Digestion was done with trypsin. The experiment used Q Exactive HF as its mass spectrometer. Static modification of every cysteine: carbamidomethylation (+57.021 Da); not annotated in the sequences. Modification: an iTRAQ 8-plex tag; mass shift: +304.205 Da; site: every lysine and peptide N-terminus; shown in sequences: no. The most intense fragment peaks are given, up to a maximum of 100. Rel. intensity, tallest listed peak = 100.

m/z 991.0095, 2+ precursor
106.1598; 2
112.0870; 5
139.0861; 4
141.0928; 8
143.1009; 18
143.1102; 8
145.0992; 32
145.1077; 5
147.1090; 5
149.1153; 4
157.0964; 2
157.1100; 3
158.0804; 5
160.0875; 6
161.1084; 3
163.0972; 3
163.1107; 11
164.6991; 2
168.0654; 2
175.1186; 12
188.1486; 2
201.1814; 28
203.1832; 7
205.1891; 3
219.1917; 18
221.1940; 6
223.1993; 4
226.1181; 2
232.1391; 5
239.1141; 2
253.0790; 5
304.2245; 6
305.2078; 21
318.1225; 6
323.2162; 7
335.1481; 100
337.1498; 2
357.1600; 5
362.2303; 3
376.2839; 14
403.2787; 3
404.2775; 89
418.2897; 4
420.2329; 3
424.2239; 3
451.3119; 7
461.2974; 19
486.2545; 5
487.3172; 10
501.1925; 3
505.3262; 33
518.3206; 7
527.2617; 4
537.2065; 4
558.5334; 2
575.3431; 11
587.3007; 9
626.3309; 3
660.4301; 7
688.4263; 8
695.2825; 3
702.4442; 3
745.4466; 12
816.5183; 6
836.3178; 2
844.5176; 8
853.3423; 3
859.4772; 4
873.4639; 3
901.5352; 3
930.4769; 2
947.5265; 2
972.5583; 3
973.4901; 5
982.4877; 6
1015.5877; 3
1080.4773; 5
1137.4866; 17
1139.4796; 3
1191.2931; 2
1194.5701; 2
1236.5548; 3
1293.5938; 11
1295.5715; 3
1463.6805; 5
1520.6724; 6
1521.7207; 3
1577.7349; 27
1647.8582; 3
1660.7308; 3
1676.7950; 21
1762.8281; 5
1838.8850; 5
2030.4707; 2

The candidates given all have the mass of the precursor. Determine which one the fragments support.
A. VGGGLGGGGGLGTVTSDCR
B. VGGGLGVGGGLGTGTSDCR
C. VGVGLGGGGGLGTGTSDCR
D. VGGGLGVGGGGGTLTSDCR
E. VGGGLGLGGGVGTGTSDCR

Choice B, VGGGLGVGGGLGTGTSDCR.

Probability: 99%
Peaks accounted for: immonium R-17 = 112.0870, int GV = 157.0964, y1 = 175.1186, y2-17 = 318.1225, y2 = 335.1481, a1 = 376.2839, b1 = 404.2775, b2 = 461.2974, b3 = 518.3206, y4 = 537.2065, b4 = 575.3431, a5 = 660.4301, b5 = 688.4263, y6 = 695.2825, b6 = 745.4466, a7 = 816.5183, y8-17 = 836.3178, b7 = 844.5176, y8 = 853.3423, b8 = 901.5352, prec-17^2 = 982.4877, b10 = 1015.5877, y11 = 1080.4773, y12 = 1137.4866, y13 = 1236.5548, y14 = 1293.5938, y16 = 1463.6805, y18 = 1577.7349